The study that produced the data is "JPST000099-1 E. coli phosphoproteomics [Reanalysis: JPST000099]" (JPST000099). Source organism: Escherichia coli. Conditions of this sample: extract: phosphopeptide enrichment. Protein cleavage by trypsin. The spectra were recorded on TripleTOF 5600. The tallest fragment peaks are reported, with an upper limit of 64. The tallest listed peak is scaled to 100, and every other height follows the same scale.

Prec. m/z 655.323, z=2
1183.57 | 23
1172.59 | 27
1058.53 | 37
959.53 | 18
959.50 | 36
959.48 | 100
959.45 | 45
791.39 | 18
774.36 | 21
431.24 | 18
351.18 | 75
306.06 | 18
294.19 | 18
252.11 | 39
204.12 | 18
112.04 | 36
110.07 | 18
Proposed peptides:
1) HNVPAGSESHFK [fairly confident]
Mods: none | Formula: C57H84N18O18 | Monoisotopic mass: 1308.6211 Da | Explained intensity: 49% | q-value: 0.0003 | From protein: DNA-binding transcriptional regulator BolA (bolA, P0ABE2) | Residues: 29-40 | Protein's organism: Escherichia coli | Neutral mass: 1308.631 Da
Ion assignments: b3 at 351.18, y9 at 959.45, b2 at 252.11, y10 at 1058.53, y11 at 1172.59, b8-H2O at 774.36, immonium H at 110.07, y3 at 431.24